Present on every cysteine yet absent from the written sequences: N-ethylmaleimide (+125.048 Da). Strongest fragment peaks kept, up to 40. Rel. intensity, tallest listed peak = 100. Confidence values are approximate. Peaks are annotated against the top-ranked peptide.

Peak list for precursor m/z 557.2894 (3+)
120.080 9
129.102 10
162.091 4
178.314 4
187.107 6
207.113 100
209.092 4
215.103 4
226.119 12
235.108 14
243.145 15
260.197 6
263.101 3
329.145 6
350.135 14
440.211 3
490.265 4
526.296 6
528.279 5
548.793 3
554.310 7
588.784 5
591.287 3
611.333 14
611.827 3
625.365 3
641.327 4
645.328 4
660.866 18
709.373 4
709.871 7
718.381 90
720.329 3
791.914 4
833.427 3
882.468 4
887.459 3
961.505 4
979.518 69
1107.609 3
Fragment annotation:
260.197  y2 +LK
526.296  y4 +HE
625.365  y5 +V
882.468  y8 +GAE
979.518  y9 +P
490.265  y9(2+)
1107.609  y10 +K
554.310  y10(2+)
611.333  y11(2+) +N
660.866  y12(2+) +V
718.381  y13(2+) +D
791.914  y14(2+) +F
528.279  y14(3+)
235.108  b2 +SF
350.135  b3 +D
129.102  y1-H2O
961.505  y9-H2O
709.373  y13-H2O(2+)
709.871  y13-NH3(2+)
207.113  a2
187.107  int(DV-CO)
215.103  int(DV)
226.119  int(PGA)
243.145  int(NK)
263.101  int(FD)
329.145  int(DVN)
591.287  int(PGAEVH)
120.080  immonium F
Plausible peptides:
1) SFDVNKPGAEVHELK (prob. 99%)
Modifications: none
Molecular formula: C74H116N20O24
Calculated mass: 1668.8471 Da
Precursor error: -0.5 ppm
Bond coverage: 10 of 14
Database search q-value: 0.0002

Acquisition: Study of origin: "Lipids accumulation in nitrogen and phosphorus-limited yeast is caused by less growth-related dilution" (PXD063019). The study's record names Yarrowia lipolytica and Rhodotorula toruloides. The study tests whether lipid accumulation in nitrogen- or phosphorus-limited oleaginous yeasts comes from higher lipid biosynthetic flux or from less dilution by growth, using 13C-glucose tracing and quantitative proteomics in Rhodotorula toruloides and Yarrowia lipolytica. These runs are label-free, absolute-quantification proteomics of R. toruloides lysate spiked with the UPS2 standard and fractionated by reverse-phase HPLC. The sample: strain: IFO0880; material: cells; method: label-free data-dependent acquisition, Orbitrap Fusion Lumos. The proteins underwent trypsin digestion. The peptide ions were fragmented by HCD.